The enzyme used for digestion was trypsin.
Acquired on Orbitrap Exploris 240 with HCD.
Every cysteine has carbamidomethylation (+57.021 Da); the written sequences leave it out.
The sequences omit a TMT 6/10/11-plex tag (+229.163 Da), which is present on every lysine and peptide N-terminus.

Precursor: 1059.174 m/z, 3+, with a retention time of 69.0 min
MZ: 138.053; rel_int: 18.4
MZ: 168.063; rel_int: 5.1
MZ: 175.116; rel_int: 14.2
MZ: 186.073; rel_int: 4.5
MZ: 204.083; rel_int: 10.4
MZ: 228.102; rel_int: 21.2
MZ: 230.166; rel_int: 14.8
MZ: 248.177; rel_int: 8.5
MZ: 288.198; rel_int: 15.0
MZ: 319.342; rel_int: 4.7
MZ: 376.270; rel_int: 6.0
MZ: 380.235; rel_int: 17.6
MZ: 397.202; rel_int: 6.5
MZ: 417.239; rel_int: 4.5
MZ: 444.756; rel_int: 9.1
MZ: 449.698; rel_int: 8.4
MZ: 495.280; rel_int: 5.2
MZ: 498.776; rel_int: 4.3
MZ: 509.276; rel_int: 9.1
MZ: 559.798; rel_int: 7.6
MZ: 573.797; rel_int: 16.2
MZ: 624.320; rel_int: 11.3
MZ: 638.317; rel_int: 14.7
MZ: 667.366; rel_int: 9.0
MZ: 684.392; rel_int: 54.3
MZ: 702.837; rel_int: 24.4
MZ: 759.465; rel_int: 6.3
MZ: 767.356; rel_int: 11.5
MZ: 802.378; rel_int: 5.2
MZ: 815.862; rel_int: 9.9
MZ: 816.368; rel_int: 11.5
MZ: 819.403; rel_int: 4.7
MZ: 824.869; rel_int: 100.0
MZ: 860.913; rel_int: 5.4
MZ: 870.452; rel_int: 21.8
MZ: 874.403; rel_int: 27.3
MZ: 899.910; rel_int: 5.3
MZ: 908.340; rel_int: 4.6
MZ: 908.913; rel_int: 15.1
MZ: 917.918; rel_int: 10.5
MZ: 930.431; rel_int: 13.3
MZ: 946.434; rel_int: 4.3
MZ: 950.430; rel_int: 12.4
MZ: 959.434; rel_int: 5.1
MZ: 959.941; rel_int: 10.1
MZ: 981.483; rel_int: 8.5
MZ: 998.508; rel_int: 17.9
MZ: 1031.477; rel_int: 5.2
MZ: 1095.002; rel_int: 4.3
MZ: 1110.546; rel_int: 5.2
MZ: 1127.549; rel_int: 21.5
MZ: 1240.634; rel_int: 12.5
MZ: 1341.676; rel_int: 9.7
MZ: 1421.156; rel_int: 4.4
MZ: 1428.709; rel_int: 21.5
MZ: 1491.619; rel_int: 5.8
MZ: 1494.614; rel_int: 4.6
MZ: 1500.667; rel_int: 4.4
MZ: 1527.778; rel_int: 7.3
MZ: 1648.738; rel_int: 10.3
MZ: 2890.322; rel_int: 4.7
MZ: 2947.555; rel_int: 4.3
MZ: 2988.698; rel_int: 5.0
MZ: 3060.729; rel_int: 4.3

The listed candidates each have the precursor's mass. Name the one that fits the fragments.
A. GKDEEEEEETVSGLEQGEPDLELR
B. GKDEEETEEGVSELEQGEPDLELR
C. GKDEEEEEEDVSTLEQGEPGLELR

C - GKDEEEEEEDVSTLEQGEPGLELR. Compare the matched b and y ions: 11 for A, 9 for B and 23 for C.

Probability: 99%
Labelled peaks:
  175.12 y_1 +R
  288.20 y_2 +L
  417.24 y_3 +E
  684.39 y_6 +PGL
  870.45 y_8 +GE
  998.51 y_9 +Q
  1127.55 y_10 +E
  1240.63 y_11 +L
  1341.68 y_12 +T
  1428.71 y_13 +S
  1527.78 y_14 +V
  759.47 b_3 +GKD
  380.24 b_3(2+)
  444.76 b_4(2+) +E
  509.28 b_5(2+) +E
  573.80 b_6(2+) +E
  638.32 b_7(2+) +E
  702.84 b_8(2+) +E
  767.36 b_9(2+) +E
  1648.74 b_10 +D
  824.87 b_10(2+)
  874.40 b_11(2+) +V
  917.92 b_12(2+) +S
  667.37 y_6-NH3
  981.48 y_9-NH3
  815.86 b_10-H2O(2+)
  908.91 b_12-H2O(2+)
  959.43 b_13-H2O(2+)
  397.20 EPGL internal
  230.17 tag ion
  816.37 b_10-H2O(2+)+i
  959.94 b_13-H2O(2+)+i